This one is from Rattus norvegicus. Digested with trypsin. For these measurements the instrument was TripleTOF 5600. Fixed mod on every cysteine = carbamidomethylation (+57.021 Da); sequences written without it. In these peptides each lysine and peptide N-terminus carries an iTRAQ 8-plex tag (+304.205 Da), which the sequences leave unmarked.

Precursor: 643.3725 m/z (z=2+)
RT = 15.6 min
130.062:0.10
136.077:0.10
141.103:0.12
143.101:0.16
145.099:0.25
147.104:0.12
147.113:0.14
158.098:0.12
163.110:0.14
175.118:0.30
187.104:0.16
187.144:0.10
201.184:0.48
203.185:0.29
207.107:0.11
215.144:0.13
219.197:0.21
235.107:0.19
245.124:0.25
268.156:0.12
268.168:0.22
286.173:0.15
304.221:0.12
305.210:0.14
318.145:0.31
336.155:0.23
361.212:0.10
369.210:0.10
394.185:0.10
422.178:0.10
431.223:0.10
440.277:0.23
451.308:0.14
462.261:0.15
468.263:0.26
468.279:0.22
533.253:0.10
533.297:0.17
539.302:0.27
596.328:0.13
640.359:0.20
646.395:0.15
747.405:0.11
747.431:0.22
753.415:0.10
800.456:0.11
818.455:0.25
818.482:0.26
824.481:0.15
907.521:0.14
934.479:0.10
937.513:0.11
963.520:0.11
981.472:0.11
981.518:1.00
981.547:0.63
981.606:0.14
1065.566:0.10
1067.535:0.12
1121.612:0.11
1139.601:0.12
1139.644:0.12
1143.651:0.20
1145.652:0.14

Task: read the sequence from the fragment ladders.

The precursor sits at m/z 643.3725 with charge 2+, so the neutral mass is 1284.730 Da.

Take water plus a proton (19.018) as the start and read the y series from the C-terminus:
y1 175.118: +156.100 = R
y ion 462.261: +287.143 = perhaps M + R, or T + W (order unknown)
y ion 533.297: +71.036 = A
y ion 646.395: +113.098 = L/I
y ion 747.431: +101.036 = T
y ion 818.482: +71.051 = A
From: last y ion; to: whole peptide (MH+); difference: 467.26 = Y with the terminal +304.21

The b-ion series, read from the N-terminus, with a start of 1.007 (one proton):
b1 468.279: +467.272 = Y with the terminal +304.21
b3 640.359: +172.080 = perhaps A + T (order unknown)
b5 824.481: +184.122 = perhaps A + L/I (order unknown)

The steps fix YATLA[gap 287.143]R, where a mass stands for residues that they leave open. Any L could be I.

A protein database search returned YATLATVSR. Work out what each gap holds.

The gap of 287.143 is TVS, calculated 287.148.
Peptide mass: 1284.734 Da (calculated).

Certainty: almost certain
Peaks accounted for:
mz,ion
136.077,Y immonium
175.118,y1
245.124,y2-NH3
286.173,int(ATL)
305.210,intact tag
440.277,a1
462.261,y4
468.279,b1
533.297,y5
640.359,b3
646.395,y6
747.431,y7
800.456,y8-H2O
818.482,y8
824.481,b5
907.521,b6-H2O